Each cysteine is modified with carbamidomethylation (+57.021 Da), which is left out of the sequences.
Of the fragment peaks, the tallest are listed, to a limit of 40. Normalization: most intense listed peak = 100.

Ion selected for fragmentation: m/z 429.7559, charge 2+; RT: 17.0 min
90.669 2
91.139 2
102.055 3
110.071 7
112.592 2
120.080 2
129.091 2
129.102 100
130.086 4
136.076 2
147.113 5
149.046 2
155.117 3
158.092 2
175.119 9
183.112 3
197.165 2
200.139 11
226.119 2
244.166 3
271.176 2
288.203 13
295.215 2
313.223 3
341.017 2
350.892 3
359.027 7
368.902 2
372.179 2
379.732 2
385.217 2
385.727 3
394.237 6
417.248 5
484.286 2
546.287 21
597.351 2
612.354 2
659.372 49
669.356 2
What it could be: {"AKIEELR": "fairly confident"}
Modifications: none
Theoretical neutral mass: 857.4971 Da
Precursor mass error: +0.2 ppm
Backbone bonds with an ion: 6 of 6
Precursor neutral mass: 857.497 Da
Residues the ladder does not order: none
Fragment annotation:
90.669 2 unknown
91.139 2 unknown
102.055 3 imm. E
110.071 7 unknown
112.592 2 unknown
120.080 2 unknown
129.091 2 unknown
129.102 100 unknown
130.086 4 unknown
136.076 2 unknown
147.113 5 unknown
149.046 2 unknown
155.117 3 unknown
158.092 2 y1-NH3
175.119 9 y1
183.112 3 b2-NH3
197.165 2 unknown
200.139 11 b2
226.119 2 unknown
244.166 3 unknown
271.176 2 y2-NH3
288.203 13 y2
295.215 2 b3-H2O
313.223 3 b3
341.017 2 unknown
350.892 3 unknown
359.027 7 unknown
368.902 2 unknown
372.179 2 int. IEE
379.732 2 unknown
385.217 2 unknown
385.727 3 y6-NH3 2+
394.237 6 y6 2+
417.248 5 y3
484.286 2 unknown
546.287 21 y4
597.351 2 unknown
612.354 2 unknown
659.372 49 y5
669.356 2 unknown

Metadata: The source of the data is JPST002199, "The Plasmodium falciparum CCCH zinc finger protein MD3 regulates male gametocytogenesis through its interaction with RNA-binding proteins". Enzyme used for proteolysis: trypsin. The spectra were recorded with HCD fragmentation.